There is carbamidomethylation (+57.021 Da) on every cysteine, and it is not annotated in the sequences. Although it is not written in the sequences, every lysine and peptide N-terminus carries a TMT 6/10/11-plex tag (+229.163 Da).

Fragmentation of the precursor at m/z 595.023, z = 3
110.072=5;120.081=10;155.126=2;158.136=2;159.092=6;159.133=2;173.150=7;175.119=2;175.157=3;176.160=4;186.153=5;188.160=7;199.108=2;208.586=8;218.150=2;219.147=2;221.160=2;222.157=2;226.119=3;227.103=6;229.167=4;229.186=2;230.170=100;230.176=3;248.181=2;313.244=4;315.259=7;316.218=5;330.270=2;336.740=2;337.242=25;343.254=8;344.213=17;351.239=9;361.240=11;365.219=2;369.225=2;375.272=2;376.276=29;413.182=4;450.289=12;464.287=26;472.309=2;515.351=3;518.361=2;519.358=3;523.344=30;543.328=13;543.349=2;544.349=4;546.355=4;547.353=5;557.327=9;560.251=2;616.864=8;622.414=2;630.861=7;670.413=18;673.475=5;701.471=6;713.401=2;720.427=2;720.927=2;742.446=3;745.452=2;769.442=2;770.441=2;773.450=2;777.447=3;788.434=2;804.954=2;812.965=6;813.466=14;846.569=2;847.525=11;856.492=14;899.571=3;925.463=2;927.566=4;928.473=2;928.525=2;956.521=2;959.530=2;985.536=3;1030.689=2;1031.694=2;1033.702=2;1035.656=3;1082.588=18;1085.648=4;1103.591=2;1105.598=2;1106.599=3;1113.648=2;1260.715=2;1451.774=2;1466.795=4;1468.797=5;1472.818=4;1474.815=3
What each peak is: 376.276 [y1], 523.344 [y2], 670.413 [y3], 856.492 [y4], 985.536 [y5], 1082.588 [y6], 720.427 [y7²⁺], 344.213 [b1], 701.471 [b2], 351.239 [b2²⁺], 927.566 [b4], 464.287 [b4²⁺], 1113.648 [b5], 557.327 [b5²⁺], 1260.715 [b6], 630.861 [b6²⁺], 316.218 [a1], 673.475 [a2], 899.571 [a4], 1085.648 [a5], 413.182 [internal-PEW], 560.251 [internal-PEWF], 770.441 [internal-KPEW], 120.081 [immonium F], 159.092 [immonium W], 230.170 [tag ion], 720.927 [y7²⁺ M+1]
Candidate: NKPEWFFK, very strong
Modified residues: only the fixed ones
Molecular formula: C79[13C]12H134N15[15N]3O18
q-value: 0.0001
Taxon: Homo sapiens
Residues the ladder does not order: none

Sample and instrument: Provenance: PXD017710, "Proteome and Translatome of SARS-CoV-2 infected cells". Taxonomy: Homo sapiens. Recorded for this sample: run type: fraction series; material: cells; fraction: 8. Digestion enzyme: trypsin. Note that the data were acquired on Q Exactive HF with HCD fragmentation.